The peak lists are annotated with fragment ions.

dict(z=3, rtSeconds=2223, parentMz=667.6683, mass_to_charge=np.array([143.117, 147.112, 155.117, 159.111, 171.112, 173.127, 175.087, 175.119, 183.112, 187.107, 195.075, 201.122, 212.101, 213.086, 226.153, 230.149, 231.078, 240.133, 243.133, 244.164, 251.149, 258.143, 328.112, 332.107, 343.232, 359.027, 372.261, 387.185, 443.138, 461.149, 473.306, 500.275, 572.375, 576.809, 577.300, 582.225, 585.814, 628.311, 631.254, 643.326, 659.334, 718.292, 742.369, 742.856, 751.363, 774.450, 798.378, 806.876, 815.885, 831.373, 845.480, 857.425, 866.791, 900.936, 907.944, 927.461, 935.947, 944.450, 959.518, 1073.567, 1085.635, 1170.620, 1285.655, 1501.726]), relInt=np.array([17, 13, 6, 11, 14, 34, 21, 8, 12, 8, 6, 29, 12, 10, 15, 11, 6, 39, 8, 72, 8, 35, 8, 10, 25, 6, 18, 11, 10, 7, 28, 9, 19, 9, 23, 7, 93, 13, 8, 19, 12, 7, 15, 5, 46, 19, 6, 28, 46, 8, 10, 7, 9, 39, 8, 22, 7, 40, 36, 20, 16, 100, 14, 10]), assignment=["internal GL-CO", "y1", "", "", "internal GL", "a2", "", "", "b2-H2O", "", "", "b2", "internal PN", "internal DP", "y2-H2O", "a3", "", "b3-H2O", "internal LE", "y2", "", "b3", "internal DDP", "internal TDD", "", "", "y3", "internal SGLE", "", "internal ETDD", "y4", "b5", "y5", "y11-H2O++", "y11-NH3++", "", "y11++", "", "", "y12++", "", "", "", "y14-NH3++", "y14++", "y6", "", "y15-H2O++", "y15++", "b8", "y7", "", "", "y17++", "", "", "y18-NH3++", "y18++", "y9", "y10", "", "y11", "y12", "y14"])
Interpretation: LSGLETDDPNGGAW(ox)VTKPK - 0.90
Molecular formula: C87H137N23O31
Theoretical neutral mass: 1999.9851 Da
Error: -1.0 ppm
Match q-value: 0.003

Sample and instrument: The sample was sourced from Arabidopsis thaliana. Proteolytic enzyme: trypsin.